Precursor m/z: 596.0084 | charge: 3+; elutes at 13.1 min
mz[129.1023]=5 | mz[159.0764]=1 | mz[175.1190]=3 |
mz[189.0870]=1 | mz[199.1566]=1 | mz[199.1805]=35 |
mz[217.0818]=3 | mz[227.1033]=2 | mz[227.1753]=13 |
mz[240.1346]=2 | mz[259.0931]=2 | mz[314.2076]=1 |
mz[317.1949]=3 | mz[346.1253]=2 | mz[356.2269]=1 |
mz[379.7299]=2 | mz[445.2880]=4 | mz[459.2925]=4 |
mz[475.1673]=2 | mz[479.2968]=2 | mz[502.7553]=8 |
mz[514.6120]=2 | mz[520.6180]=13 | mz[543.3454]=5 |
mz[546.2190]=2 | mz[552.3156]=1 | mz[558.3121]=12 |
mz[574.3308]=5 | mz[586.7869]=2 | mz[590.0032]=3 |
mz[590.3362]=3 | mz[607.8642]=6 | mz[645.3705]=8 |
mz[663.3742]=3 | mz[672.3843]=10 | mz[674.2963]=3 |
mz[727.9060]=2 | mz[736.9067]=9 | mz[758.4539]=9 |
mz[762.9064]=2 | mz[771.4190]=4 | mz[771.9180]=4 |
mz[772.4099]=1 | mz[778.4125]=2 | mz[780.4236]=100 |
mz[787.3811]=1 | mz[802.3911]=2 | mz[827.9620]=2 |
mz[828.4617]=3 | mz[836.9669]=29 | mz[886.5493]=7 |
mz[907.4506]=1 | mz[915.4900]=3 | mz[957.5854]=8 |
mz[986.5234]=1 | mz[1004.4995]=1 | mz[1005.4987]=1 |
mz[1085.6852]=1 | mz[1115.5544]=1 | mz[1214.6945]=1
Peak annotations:
175.1190  y1 +R
317.1949  y3 +AA
445.2880  y4 +K
574.3308  y5 +E
645.3705  y6 +A
758.4539  y7 +L
379.7299  y7 2+
886.5493  y8 +K
957.5854  y9 +A
479.2968  y9 2+
1085.6852  y10 +K
543.3454  y10 2+
607.8642  y11 2+ +E
672.3843  y12 2+ +E
736.9067  y13 2+ +E
780.4236  y14 2+ +S
520.6180  y14 3+
836.9669  y15 2+ +L
558.3121  y15 3+
227.1753  b2 +IL
314.2076  b3 +S
663.3742  y12-H2O 2+
727.9060  y13-H2O 2+
771.4190  y14-H2O 2+
771.9180  y14-NH3 2+
827.9620  y15-H2O 2+
199.1805  a2
590.0032  precursor-H2O 3+
590.3362  precursor-NH3 3+
189.0870  int. SE-CO
217.0818  int. SE
259.0931  int. EE
346.1253  int. SEE
475.1673  int. SEEE
828.4617  y15-H2O 2+ isotope
Candidates, best first: {"ILSEEEKAKLAEKAAR": "99%"}
Mods: none
Error: +2.1 ppm
Matched intensity: 86%
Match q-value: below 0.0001
From protein: Methionine--tRNA ligase (Amuc_2103, B2UPN4)
Residues: 529-544
Likely also present: DAPEGFDPSKK/2 at m/z 595.79, with y4 459.2925, y7 778.4125, y8 907.4506, y9 1004.4995

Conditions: The sample originates from Akkermansia muciniphila ATCC BAA-835. Recorded for this sample: strain: MucT (ATCC BAA-835); material: cells; medium: basal medium; treatment: vehicle control; time: 21 h. Proteolysis was carried out with trypsin. Instrument: Orbitrap Exploris 480; fragmentation: HCD.